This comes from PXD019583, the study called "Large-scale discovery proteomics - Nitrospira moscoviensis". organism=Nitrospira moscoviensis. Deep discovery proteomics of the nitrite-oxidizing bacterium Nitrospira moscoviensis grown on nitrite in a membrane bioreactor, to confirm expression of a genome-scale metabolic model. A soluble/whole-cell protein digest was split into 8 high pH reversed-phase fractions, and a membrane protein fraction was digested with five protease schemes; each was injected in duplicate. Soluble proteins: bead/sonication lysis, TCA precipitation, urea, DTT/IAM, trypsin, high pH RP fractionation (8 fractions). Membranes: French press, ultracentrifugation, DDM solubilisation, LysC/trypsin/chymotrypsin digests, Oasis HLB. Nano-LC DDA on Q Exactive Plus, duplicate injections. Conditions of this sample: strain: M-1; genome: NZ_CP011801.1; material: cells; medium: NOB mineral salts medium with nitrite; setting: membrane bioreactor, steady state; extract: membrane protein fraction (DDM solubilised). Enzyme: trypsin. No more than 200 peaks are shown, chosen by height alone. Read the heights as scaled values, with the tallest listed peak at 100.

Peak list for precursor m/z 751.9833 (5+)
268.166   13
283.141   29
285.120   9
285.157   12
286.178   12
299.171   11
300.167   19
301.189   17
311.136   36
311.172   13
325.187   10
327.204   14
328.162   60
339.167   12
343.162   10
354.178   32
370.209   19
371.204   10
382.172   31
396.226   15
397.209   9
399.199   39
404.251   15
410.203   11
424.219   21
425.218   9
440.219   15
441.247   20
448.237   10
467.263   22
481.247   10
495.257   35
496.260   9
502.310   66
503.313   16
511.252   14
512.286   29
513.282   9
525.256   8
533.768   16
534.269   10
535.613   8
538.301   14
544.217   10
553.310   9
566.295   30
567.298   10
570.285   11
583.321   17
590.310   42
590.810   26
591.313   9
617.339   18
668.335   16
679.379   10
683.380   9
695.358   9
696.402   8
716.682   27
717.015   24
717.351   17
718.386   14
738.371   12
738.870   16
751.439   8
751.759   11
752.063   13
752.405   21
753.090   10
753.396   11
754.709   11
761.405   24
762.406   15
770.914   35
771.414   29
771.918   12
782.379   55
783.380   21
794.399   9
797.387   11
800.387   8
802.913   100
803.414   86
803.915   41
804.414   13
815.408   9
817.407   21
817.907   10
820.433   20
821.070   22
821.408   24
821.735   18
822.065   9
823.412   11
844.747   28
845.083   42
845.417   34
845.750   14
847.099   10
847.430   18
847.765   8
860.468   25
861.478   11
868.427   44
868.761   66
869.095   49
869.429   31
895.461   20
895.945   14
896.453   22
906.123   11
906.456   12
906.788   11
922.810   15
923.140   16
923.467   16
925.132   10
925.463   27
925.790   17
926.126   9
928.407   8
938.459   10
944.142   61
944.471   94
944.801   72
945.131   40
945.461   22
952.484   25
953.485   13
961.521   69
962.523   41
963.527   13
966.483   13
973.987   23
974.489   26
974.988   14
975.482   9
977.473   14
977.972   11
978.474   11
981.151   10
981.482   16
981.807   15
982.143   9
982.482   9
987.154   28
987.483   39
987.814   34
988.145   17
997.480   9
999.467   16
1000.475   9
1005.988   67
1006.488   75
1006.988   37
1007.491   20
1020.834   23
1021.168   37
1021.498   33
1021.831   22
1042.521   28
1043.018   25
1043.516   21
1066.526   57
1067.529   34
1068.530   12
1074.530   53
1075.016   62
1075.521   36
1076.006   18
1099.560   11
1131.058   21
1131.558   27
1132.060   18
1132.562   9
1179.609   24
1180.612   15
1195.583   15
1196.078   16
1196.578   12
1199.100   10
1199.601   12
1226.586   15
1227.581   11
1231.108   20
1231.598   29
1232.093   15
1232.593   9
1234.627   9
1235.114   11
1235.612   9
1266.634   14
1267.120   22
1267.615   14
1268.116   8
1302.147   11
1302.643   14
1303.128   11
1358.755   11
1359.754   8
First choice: AANAALALTEGGLAAAEIHGYADTRPVM[+15.9949]ANTTDAGRAK
Conf.: 0.99
Monoisotopic mass: 3754.8697 Da
Share of listed intensity explained: 61%
Bond coverage: 22 of 37
From protein: Putative Outer membrane protein, OmpA/MotB family (NITMOv2_0198, A0A0K2G6R5)
Residues: 368-405
Identified fragments: y15++ at 802.913, y28+++ iso1 at 944.471, y15++ iso1 at 803.414, y19++ iso1 at 1006.488, y28+++ iso2 at 944.801, y19++ at 1005.988, y25+++ iso1 at 868.761, y5 at 502.310, y28+++ at 944.142, b4 at 328.162, y20++ at 1074.530, y25+++ iso2 at 869.095, y25+++ at 868.427, y24+++ iso1 at 845.083, y15++ iso2 at 803.915, y28+++ iso3 at 945.131, b5 at 399.199, y29+++ iso1 at 987.483, y19++ iso2 at 1006.988, y30+++ iso1 at 1021.168, b4-NH3 at 311.136, b6-NH3 at 495.257, y15-CH4SO++ at 770.914, y24+++ iso2 at 845.417, y29+++ iso2 at 987.814, y30+++ iso2 at 1021.498, b5-NH3 at 382.172, y25+++ iso3 at 869.429, b7-NH3 at 566.295, b6 at 512.286, y15-CH4SO++ iso1 at 771.414, y29+++ at 987.154, y24+++ at 844.747, y20-CH4SO++ at 1042.521, y21++ iso1 at 1131.558, y20+++ at 716.682, y27+++ iso1 at 925.463, y19-CH4SO++ iso1 at 974.489, y20-CH4SO++ iso1 at 1043.018, y23+++ iso1 at 821.408, y20+++ iso1 at 717.015, y19-CH4SO++ at 973.987, y30+++ at 1020.834, y23+++ at 821.070, y17++ iso1 at 896.453, y30+++ iso3 at 1021.831, y20-CH4SO++ iso2 at 1043.516, y21++ at 1131.058, y23++ at 1231.108, y19++ iso3 at 1007.491, y6-H2O++ at 300.167, internal NAAL at 370.209, y21++ iso2 at 1132.060, y6 at 617.339, y23+++ iso2 at 821.735, b7 at 583.321, y27+++ iso2 at 925.790, y29+++ iso3 at 988.145, y20+++ iso2 at 717.351, y22++ iso1 at 1196.078, y5 iso1 at 503.313, y22++ at 1195.583, y18++ at 977.473, y24+++ iso3 at 845.750, y19-CH4SO++ iso2 at 974.988, y25++ iso1 at 1302.643, y17++ at 895.945, y24++ at 1266.634, y7 at 718.386, internal AALA at 327.204, y15++ iso3 at 804.414, internal ALT-H2O at 268.166, b11-NH3 at 966.483, y26+++ iso1 at 906.456, internal ALT at 286.178, y22++ iso2 at 1196.578, y15-CH4SO++ iso2 at 771.918, y23-CH4SO++ iso1 at 1199.601, internal GGLA at 299.171, y26+++ at 906.123, y18++ iso2 at 978.474, y26+++ iso2 at 906.788, y25++ at 1302.147, y22+++ at 797.387, y18++ iso1 at 977.972, y27+++ at 925.132, internal AAAE at 343.162, a5 at 371.204, b8-NH3 at 679.379, y23-CH4SO++ at 1199.100, b7-NH3 iso1 at 567.298, y19-CH4SO++ iso3 at 975.482, y24-CH4SO++ at 1234.627, b6-NH3 iso1 at 496.260, y21++ iso3 at 1132.562, y15-NH3++ at 794.399, y19-NH3++ at 997.480, y23+++ iso3 at 822.065, y27+++ iso3 at 926.126, y15+++ at 535.613, b8 at 696.402